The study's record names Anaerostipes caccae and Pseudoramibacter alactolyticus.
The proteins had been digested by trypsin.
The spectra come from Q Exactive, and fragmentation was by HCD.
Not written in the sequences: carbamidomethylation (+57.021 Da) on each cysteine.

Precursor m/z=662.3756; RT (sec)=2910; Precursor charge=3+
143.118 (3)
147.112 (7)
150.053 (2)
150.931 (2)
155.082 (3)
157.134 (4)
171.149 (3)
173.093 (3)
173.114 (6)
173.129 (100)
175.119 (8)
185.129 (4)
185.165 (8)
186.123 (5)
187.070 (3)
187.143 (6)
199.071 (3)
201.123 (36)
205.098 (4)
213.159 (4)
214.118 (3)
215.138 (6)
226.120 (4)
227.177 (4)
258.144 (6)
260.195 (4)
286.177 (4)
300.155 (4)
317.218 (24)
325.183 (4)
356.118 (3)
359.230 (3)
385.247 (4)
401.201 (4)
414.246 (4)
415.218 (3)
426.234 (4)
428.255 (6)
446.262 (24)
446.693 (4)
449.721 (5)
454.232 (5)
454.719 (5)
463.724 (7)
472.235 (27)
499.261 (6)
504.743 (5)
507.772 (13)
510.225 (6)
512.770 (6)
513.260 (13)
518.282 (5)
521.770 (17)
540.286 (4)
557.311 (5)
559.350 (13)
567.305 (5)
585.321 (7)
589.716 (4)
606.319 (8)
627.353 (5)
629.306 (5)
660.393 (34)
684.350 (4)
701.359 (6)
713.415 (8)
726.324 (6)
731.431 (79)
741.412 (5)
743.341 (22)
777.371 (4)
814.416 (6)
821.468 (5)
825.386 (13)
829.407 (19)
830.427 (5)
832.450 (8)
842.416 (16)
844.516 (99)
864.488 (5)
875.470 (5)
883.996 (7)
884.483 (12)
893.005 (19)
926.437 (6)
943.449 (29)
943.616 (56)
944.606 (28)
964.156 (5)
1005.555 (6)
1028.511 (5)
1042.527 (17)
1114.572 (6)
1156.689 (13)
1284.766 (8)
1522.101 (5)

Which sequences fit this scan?
SLGSNNKQNVVLATIEGLK - 99%

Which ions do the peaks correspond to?
147.11 y1, 155.08 int AT-H2O, 157.13 int LA-CO, 173.09 int AT, 173.13 a2, 185.13 int LA, 185.17 int VL-CO, 186.12 int NV-CO, 187.07 int EG, 187.14 int TI-CO, 201.12 b2, 213.16 int VL, 214.12 int NV, 215.14 int TI, 258.14 b3, 260.20 y2, 286.18 int LAT, 300.16 int IEG, 317.22 y3, 385.25 int VLAT, 401.20 int TIEG, 414.25 y8-NH3^2, 415.22 b8^2, 428.26 y4-H2O, 446.26 y4, 463.72 b9-NH3^2, 472.24 b9^2, 512.77 b10-H2O^2, 513.26 b10-NH3^2, 521.77 b10^2, 559.35 y5, 660.39 y6, 701.36 b7, 713.42 y7-H2O, 731.43 y7, 829.41 b8, 844.52 y8, 864.49 y16^2, 884.00 y17-H2O^2, 884.48 y17-NH3^2, 893.01 y17^2, 926.44 b9-NH3, 943.45 b9, 1042.53 b10, 1156.69 y11, 1284.77 y12

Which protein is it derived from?
Small ribosomal subunit protein uS5 (rpsE, B0MGV4, Anaerostipes caccae), residues 130 to 148.

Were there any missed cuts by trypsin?
Cleavage did not occur after K7; the total is 1.

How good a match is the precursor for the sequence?
The calculated value is m/z 662.3724, and the resulting error is +4.9 ppm.

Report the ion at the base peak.
m/z 173.129 = a2; the first 2 residues (SL), charge 1+, minus CO.